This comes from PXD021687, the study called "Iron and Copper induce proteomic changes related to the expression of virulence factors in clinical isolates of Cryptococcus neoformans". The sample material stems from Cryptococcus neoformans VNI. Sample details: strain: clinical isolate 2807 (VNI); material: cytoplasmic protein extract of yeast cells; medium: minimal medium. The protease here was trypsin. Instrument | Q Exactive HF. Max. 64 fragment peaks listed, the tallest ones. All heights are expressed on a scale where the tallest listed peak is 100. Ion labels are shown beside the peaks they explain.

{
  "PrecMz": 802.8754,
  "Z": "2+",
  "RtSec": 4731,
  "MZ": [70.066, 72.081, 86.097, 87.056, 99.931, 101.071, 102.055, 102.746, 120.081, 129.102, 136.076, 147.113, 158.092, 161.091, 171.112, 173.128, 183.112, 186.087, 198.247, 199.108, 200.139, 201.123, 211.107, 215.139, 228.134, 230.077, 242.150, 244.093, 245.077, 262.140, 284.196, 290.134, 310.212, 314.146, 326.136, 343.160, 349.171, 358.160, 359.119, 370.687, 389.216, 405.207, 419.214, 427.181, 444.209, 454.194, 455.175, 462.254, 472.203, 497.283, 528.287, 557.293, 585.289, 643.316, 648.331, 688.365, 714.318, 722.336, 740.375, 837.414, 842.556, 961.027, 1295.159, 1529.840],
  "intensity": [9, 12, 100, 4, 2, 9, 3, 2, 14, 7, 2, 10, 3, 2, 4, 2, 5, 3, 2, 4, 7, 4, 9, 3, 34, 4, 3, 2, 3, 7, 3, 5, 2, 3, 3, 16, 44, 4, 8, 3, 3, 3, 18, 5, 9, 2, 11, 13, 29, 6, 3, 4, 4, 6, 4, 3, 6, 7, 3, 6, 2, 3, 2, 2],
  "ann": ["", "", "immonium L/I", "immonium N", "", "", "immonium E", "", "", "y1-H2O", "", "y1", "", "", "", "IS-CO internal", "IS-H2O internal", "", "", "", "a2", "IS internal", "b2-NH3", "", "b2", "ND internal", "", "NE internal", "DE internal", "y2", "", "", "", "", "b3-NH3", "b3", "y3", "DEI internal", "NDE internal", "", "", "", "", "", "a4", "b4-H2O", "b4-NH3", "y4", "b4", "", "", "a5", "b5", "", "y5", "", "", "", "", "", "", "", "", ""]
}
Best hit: INDEINEEWISDK (99%)
Modified residues: none | Formula: C69H105N17O27 | Calculated mass: 1603.7366 Da | Mass error: -0.2 ppm | Share of listed intensity explained: 68%